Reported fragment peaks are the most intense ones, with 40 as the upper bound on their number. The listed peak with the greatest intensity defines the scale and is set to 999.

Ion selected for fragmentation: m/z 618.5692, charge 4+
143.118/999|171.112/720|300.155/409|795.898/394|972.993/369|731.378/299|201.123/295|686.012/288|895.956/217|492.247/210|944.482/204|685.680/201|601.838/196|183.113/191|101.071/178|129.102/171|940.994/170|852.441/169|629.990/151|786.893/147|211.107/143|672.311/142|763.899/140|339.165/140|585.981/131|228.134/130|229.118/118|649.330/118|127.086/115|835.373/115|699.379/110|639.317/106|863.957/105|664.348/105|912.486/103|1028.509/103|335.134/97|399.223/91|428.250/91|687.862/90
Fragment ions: 143.118 a_2, 171.112 b_2, 300.155 b_3, 795.898 y_14^2, 972.993 y_18^2, 731.378 y_13^2, 201.123 SL internal, 895.956 y_16^2, 492.247 y_4, 944.482 y_17^2, 601.838 y_10^2, 183.113 SL-18 internal, 101.071 imm. Q, 129.102 y_1-18, 940.994 y_18-64^2, 852.441 y_15^2, 629.990 y_17^3, 786.893 y_14-18^2, 211.107 VE-18 internal, 763.899 y_14-64^2, 228.134 VQ internal, 229.118 VE internal, 699.379 y_13-64^2, 639.317 y_5, 863.957 y_16-64^2, 912.486 y_17-64^2, 1028.509 y_19-17^2, 399.223 b_4, 428.250 y_4-64, 687.862 y_12^2
Putative peptide: AVEVQGPSLESGDHGKIKFPTM[+15.9949]K [99%]
PTMs: oxidation on M22
Matched intensity: 82%
Bonds covered: 13 of 22
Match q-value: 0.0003
Measured neutral mass: 2470.248 Da

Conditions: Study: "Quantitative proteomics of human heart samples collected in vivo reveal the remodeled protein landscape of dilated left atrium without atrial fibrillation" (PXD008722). The sample comes from Homo sapiens. Sample conditions: material: right atrium biopsy; clinical group: mitral valve regurgitation; fraction: 12. Proteins were digested with trypsin. Tandem mass spectra were obtained on Q Exactive by means of HCD fragmentation.